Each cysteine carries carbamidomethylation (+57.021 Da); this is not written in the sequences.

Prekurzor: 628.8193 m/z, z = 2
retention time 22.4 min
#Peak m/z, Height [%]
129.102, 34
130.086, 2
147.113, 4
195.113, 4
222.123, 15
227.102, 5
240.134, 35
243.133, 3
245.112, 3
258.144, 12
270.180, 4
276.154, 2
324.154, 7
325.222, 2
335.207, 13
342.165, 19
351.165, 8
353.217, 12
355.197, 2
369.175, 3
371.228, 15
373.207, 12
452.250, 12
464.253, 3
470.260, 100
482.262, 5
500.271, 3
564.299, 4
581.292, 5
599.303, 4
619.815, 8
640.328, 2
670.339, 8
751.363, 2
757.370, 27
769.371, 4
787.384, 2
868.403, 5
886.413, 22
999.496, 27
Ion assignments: y1 +K at 147.113; y2 +E at 276.154; y3 +P at 373.207; y4 +P at 470.260; y5 +E at 599.303; y6 +A at 670.339; y7 +S at 757.370; y8 +E at 886.413; y9 +L at 999.496; y10²⁺ +K at 564.299; b2 +EK at 258.144; b3 +L at 371.228; b4 +E at 500.271; b7 +SAE at 787.384; y1-H2O at 129.102; y1-NH3 at 130.086; y3-H2O at 355.197; y4-H2O at 452.250; y5-H2O at 581.292; y8-H2O at 868.403; b2-H2O at 240.134; b3-H2O at 353.217; b4-H2O at 482.262; b6-H2O at 640.328; b7-H2O at 769.371; precursor-H2O²⁺ at 619.815; int PP at 195.113; int EP at 227.102; int LE at 243.133; int EPP at 324.154
Possible peptides: {"EKLESAEPPEK": "99%"}
Molecular formula: C54H89N13O21 | Calculated monoisotopic mass: 1255.6296 Da | Error: -4.4 ppm | Matched intensity: 84% | Bonds covered: 10 of 10 | Source protein: AT-rich interactive domain-containing protein 3A (ARID3A, Q99856) | Position in protein: 451-461 | Measured neutral mass: 1255.624 Da | Order not fixed by the main ion series: none

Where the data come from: Species of origin: Homo sapiens. Protein digestion was performed with trypsin. The data were collected using HCD fragmentation.